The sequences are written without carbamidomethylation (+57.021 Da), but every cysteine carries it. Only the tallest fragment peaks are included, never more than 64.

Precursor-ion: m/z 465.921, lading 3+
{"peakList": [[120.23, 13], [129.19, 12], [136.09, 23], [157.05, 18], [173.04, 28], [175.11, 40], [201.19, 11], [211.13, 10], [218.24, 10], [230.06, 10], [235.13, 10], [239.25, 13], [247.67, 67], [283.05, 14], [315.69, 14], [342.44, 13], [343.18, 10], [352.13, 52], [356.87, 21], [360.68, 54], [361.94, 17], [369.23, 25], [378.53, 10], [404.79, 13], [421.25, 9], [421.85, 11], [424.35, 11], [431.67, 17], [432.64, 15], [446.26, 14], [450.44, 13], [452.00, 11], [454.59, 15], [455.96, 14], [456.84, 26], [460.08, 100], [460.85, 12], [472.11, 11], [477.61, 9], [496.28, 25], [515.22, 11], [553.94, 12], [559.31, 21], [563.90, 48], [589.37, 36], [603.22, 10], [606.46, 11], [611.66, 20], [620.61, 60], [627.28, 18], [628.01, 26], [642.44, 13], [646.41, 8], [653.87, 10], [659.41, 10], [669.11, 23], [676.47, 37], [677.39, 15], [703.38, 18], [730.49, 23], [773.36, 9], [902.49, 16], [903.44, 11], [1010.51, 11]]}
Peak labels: 175.11 = y1 +R | 247.67 = y3^2+ +YR | 360.68 = y5^2+ +PE | 563.90 = y9^2+ | 620.61 = y10^2+ +I | 369.23 = b3 +RIV | 589.37 = b5 +YG | 676.47 = b6 +S | 773.36 = b7 +P | 902.49 = b8 +E | 452.00 = b8^2+ | 515.22 = b4-NH3 | 129.19 = a1 | 611.66 = b10^2+ or y10-H2O^2+ | 460.08 = p-H2O^3+ | 136.09 = Y immonium | 677.39 = b6 iso1 | 903.44 = b8 iso1
Match: RIVYGSPEYRR (confidence 0.99)
Modified residues: none
Molecular formula: C62H98N20O17
Calculated mass: 1394.7419 Da
Share of listed intensity explained: 46%
Backbone bonds with an ion: 8 of 10
Precursor neutral mass: 1394.741 Da
Order not shown by the fragments: Y4-G5, Y9-R10

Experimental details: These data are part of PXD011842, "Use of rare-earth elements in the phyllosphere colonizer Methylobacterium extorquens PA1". The sample derives from Methylorubrum extorquens PA1. Digestion of the proteins employed trypsin. Fragmentation was carried out by HCD, with Orbitrap Fusion as the instrument. Low-resolution MS/MS; allow 0.5 m/z on fragment masses.